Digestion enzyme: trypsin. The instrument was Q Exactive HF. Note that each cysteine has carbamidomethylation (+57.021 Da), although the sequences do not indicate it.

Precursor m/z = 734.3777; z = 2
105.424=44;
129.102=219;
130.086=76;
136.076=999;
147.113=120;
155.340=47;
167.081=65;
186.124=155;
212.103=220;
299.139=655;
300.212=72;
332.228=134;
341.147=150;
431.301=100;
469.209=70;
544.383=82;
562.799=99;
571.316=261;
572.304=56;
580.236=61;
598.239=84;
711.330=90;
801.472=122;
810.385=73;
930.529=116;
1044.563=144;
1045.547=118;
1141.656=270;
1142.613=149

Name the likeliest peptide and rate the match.
  YYPNEQELVGKK	99%

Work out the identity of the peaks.
129.10 -> y1-18, 130.09 -> y1-17, 136.08 -> immonium Y, 147.11 -> y1, 186.12 -> int(GK), 212.10 -> int(PN), 299.14 -> a2, 332.23 -> y3, 341.15 -> int(PNE), 431.30 -> y4, 544.38 -> y5, 562.80 -> y10-17(2+), 571.32 -> y10(2+), 711.33 -> int(PNEQEL), 801.47 -> y7, 930.53 -> y8, 1044.56 -> y9

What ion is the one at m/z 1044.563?
m/z 1044.563, ion y9, the last 9 residues (NEQELVGKK), charge 1+.

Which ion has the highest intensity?
What appears at m/z 136.076 is immonium Y, namely the immonium ion of tyrosine.